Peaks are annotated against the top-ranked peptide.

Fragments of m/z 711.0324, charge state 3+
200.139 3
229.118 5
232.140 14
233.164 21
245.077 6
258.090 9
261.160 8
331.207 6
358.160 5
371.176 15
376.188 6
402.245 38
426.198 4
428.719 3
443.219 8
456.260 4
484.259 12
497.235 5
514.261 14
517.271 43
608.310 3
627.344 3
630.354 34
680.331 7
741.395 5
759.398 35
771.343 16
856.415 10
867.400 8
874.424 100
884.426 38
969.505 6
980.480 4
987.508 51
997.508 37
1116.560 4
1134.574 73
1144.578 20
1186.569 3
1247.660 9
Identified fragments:
b2	200.139
int(ID)	229.118
y2	232.140
int(IF-CO)	233.164
int(DE)	245.077
int(PC[Carbamidomethyl])	258.090
int(IF)	261.160
y3	331.207
int(IDE)	358.160
int(PC[Carbamidomethyl]L)	371.176
int(FID)	376.188
y4	402.245
b4-NH3	426.198
b4	443.219
int(PC[Carbamidomethyl]LI)	484.259
b5-NH3	497.235
b5	514.261
y5	517.271
y6	630.354
y7	759.398
b7	771.343
y8-H2O	856.415
b8-NH3	867.400
y8	874.424
b8	884.426
y9-H2O	969.505
b9-NH3	980.480
y9	987.508
b9	997.508
y10-H2O	1116.560
y10	1134.574
b10	1144.578
y11	1247.660
Best hit: AKENAPC[Carbamidomethyl]LIFIDEIDAVGR [99%]
Molecular formula: C93H151N25O30S
Theoretical neutral mass: 2130.0779 Da
Precursor error: -1.2 ppm
Share of listed intensity explained: 96%
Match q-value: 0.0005
Neutral mass: 2130.075 Da
Stretches of unproven order: A1-K2, E3-N4, P6-C7, G18-R19

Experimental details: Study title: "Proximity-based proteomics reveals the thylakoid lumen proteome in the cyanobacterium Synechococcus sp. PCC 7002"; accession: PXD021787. Organisms in this study: Synechococcus sp. and Picosynechococcus sp. PCC 7002. Sample details: strain: PCC 7002; material: cells; medium: A+ medium, 37 °C, continuous light; treatment: biotin-phenol 2.5 mM 30 min then H2O2 10 mM 1 min (APEX2 labelling); extract: streptavidin enrichment of biotinylated proteins, on-bead trypsin digest. The sample was digested using trypsin. Acquisition was done on Q Exactive HF-X. Fragment m/z values are singly charged equivalents where a charge could be assigned, and as recorded otherwise.